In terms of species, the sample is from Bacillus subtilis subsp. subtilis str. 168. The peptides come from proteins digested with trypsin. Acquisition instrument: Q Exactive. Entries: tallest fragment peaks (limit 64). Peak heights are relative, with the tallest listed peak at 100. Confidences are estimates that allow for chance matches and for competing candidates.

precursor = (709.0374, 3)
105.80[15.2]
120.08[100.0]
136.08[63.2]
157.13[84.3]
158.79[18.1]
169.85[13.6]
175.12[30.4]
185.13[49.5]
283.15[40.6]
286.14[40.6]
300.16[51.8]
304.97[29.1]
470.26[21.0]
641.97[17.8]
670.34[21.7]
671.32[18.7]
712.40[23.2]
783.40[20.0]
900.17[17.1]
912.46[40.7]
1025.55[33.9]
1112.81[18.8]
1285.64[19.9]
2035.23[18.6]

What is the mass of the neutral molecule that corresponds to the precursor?
2124.090 Da, i.e. (m/z − 1.00728) × 3.

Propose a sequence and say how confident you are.
AIDVALEQPYLEINSFFR [99%]

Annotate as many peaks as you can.
ion	m/z
imm. F	120.08
imm. Y	136.08
a2	157.13
y1	175.12
b2	185.13
internal-DVA	286.14
b3	300.16
b5	470.26
y5	670.34
y6	783.40
y7	912.46
y8	1025.55
y10	1285.64

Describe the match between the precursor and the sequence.
With a calculated m/z of 709.0370, the error comes to +0.6 ppm.

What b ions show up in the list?
b2, b3 and b5.

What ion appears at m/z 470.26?
The ion observed at m/z 470.26 is b5. It represents the first 5 residues (AIDVA), charge 1+.